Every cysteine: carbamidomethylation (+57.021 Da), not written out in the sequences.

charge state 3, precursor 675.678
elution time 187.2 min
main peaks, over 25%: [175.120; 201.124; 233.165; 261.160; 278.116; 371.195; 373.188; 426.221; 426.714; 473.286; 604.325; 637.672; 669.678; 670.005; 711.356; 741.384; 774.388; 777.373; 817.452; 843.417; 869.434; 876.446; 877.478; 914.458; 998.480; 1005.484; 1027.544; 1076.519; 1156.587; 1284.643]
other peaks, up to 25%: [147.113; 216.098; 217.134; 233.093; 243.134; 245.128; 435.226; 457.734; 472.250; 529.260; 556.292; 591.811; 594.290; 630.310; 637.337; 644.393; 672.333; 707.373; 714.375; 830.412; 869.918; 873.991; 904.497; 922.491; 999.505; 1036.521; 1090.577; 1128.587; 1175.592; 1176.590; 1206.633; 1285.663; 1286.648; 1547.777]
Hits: {"DITRDLEALEQHMNALR": "very strong, 99%"}
Molecular formula: C84H141N27O29S | Monoisotopic mass: 2024.0109 Da | Cleavages seen: 10 of 16 | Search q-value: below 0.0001 | Neutral mass: 2024.012 Da
Peak labels: 175.12 [y1]; 201.12 [a2]; 243.13 [int LE]; 371.20 [y6^2]; 426.71 [y7-NH3^2]; 435.23 [y7^2]; 457.73 [b8^2]; 473.29 [y4]; 556.29 [y9^2]; 591.81 [y10^2]; 604.33 [y5]; 637.34 [y16^3]; 637.67 [y16^3 isotope]; 669.68 [precursor-H2O^3]; 670.01 [precursor-NH3^3]; 711.36 [b12^2]; 714.38 [b6]; 741.38 [y6]; 843.42 [b7]; 869.43 [y7]; 914.46 [b8]; 998.48 [y8]; 1027.54 [b9]; 1128.59 [a10]; 1156.59 [b10]; 1284.64 [b11]
Apparently also in the isolation window: FLSQPFQVAEVFTGHMGK (3+, m/z 675.01): 147.11 [y1]; 261.16 [b2]; 529.26 [y5]; 777.37 [y7]; 876.45 [y8]; 1005.48 [y9]; 1076.52 [y10]; 1175.59 [y11]; 1547.78 [y14]

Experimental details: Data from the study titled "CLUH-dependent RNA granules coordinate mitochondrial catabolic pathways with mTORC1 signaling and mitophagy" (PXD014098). Taxon: Mus musculus. Sample details: material: primary hepatocytes; genotype: liver-specific Cluh knockout. The proteins were cleaved with trypsin. Acquired on Q Exactive with HCD.